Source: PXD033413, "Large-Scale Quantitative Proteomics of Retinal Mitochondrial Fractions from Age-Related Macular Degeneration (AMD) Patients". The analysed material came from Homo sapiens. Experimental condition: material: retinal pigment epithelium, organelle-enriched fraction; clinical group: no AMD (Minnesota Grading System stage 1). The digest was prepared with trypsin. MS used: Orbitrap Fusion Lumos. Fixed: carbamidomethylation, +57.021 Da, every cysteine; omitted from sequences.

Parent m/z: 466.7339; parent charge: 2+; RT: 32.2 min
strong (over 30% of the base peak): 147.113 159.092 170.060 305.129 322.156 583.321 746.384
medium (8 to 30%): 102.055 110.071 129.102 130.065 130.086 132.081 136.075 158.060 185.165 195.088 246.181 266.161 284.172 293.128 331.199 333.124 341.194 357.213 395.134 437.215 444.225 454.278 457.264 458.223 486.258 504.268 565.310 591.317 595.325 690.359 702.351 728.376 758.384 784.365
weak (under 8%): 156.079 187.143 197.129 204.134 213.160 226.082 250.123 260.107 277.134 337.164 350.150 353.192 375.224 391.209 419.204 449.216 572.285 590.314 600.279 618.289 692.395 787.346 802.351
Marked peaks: 147.113 (y1 +K), 284.172 (y2 +H), 341.194 (y3 +G), 454.278 (y4 +L), 583.321 (y5 +E), 746.384 (y6 +Y), 350.150 (b2 +WY), 129.102 (y1-H2O), 130.086 (y1-NH3), 266.161 (y2-H2O), 565.310 (y5-H2O), 728.376 (y6-H2O), 322.156 (a2), 458.223 (parent-NH3 2+), 195.088 (internal GH), 437.215 (internal ELGH), 102.055 (Imm-E), 110.071 (Imm-H), 136.075 (Imm-Y), 159.092 (Imm-W)
Likeliest peptide: WYELGHK (99%)
Modified residues: none; Elemental formula: C45H61N11O11; Mass error: -2.1 ppm; Bonds covered: 6 of 6; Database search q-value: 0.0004; Protein: Aspartyl/asparaginyl beta-hydroxylase (ASPH, Q12797); Neutral mass: 931.453 Da